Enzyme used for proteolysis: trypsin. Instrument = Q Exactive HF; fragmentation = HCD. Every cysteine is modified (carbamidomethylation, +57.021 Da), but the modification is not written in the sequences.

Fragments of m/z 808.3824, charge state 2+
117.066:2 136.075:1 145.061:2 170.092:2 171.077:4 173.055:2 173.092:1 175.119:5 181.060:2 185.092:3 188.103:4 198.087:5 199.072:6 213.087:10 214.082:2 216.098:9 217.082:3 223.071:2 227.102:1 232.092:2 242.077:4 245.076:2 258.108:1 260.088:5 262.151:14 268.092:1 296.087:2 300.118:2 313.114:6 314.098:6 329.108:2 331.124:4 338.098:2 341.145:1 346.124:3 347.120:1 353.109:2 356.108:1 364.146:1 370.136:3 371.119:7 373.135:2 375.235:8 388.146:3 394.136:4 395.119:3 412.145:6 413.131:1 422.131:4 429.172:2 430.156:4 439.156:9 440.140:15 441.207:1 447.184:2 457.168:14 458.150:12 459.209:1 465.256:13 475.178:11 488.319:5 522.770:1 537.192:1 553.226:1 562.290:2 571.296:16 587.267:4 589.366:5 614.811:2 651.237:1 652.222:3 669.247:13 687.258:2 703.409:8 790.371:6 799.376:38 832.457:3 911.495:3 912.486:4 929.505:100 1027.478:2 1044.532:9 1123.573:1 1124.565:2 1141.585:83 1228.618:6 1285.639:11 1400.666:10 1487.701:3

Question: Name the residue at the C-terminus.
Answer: R, arginine.

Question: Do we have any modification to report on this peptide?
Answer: No, none to report.

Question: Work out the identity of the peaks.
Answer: y1 at 175.119 | y2 at 262.151 | y3 at 375.235 | y4 at 488.319 | y5 at 589.366 | y6 at 703.409 | y7 at 832.457 | y8 at 929.505 | y8 2+ at 465.256 | y9 at 1044.532 | y9 2+ at 522.770 | y10 at 1141.585 | y10 2+ at 571.296 | y11 at 1228.618 | y11 2+ at 614.811 | y12 at 1285.639 | y13 at 1400.666 | y14 at 1487.701 | b2 at 216.098 | b3 at 331.124 | b4 at 388.146 | b5 at 475.178 | b7 at 687.258 | y8-H2O at 911.495 | y8-NH3 at 912.486 | y10-H2O at 1123.573 | y10-NH3 at 1124.565 | y10-H2O 2+ at 562.290 | b2-H2O at 198.087 | b2-NH3 at 199.072 | b3-H2O at 313.114 | b3-NH3 at 314.098 | b4-H2O at 370.136 | b4-NH3 at 371.119 | b5-H2O at 457.168 | b5-NH3 at 458.150 | b7-H2O at 669.247 | a2 at 188.103 | a5 at 447.184 | p-H2O 2+ at 799.376 | internal-GS-CO at 117.066 | internal-GS at 145.061 | internal-DG at 173.055 | internal-SP at 185.092 | internal-PD at 213.087 | internal-PE at 227.102 | internal-SDG-H2O at 242.077 | internal-SDG at 260.088 | internal-SPD at 300.118 | internal-PEN at 341.145 | internal-SDGS at 347.120 | internal-PDPEN at 553.226

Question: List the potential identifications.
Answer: QSDGSPDPENTLISR
Reliability: 0.99

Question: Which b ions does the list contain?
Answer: b2, b3, b4, b5 and b7.

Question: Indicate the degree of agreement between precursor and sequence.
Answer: Taking 808.3815 as the calculated m/z, the error equals +1.1 ppm.

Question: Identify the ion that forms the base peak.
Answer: That peak, m/z 929.505, is y8: the last 8 residues (PENTLISR), charge 1+.